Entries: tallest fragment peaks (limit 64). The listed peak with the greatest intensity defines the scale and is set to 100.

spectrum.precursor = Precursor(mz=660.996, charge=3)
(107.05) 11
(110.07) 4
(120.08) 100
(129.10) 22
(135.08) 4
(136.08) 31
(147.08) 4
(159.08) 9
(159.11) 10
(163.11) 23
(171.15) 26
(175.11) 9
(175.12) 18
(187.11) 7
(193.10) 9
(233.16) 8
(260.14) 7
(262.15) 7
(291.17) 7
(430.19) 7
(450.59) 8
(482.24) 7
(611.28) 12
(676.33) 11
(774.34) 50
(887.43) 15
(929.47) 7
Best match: DAKDVFLGTFLYE(cam)YSR 0.30
Observed mass: 1979.966 Da
Fragment assignments: 175.12 is y1 | 262.15 is y2 | 611.28 is y4 | 774.34 is y5 | 887.43 is y6 | 430.19 is b4 | 676.33 is b6 | 929.47 is b9-H2O | 159.08 is a2 | 120.08 is imm(F) | 136.08 is imm(Y)

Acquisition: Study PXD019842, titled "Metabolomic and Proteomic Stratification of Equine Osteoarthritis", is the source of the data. Sample from Equus caballus. Proteins were digested with trypsin. The instrument in this experiment was Q Exactive.